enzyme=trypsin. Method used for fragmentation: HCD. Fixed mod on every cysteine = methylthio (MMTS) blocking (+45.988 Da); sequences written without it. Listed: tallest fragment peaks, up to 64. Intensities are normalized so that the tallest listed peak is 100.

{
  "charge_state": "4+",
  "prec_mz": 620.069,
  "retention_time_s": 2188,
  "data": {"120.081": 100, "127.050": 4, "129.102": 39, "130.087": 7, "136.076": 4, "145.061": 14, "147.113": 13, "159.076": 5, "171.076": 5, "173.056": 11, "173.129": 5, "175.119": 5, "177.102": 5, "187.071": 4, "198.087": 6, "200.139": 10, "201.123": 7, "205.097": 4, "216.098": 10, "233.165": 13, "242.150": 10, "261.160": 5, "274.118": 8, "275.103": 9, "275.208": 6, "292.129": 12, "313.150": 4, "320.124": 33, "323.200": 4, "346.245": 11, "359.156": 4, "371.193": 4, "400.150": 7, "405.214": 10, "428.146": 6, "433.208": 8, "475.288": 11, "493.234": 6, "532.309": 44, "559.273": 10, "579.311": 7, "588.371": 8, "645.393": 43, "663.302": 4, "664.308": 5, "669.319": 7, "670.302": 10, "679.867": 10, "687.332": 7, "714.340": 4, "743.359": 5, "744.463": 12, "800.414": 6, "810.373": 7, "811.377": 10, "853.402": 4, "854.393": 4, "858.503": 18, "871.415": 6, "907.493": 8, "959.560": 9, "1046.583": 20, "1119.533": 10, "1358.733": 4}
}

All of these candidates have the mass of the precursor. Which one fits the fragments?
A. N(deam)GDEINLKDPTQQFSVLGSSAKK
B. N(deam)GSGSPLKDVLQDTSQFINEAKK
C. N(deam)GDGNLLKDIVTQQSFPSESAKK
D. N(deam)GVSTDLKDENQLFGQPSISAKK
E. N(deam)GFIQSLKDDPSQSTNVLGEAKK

E, namely N(deam)GFIQSLKDDPSQSTNVLGEAKK.

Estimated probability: 98%
Labelled peaks:
* 120.081 = imm(F)
* 129.102 = y1-H2O
* 130.087 = y1-NH3
* 145.061 = a2
* 147.113 = y1
* 159.076 = internal GE-CO
* 173.056 = b2
* 173.129 = internal SL-CO
* 177.102 = internal GF-CO
* 187.071 = internal GE
* 198.087 = internal QS-H2O
* 200.139 = internal AK
* 201.123 = internal SL
* 205.097 = internal GF
* 216.098 = internal QS
* 233.165 = internal FI-CO
* 242.150 = internal IQ
* 261.160 = internal FI
* 275.208 = y2
* 292.129 = a3
* 313.150 = internal PSQ
* 320.124 = b3
* 323.200 = y6²⁺
* 346.245 = y3
* 359.156 = internal KDD
* 371.193 = internal LGEA
* 405.214 = a4
* 433.208 = b4
* 475.288 = y4
* 532.309 = y5
* 579.311 = y11-NH3²⁺
* 645.393 = y6
* 679.867 = y13²⁺
* 744.463 = y7
* 858.503 = y8
* 959.560 = y9
* 1046.583 = y10
* 1119.533 = b10
* 1358.733 = y13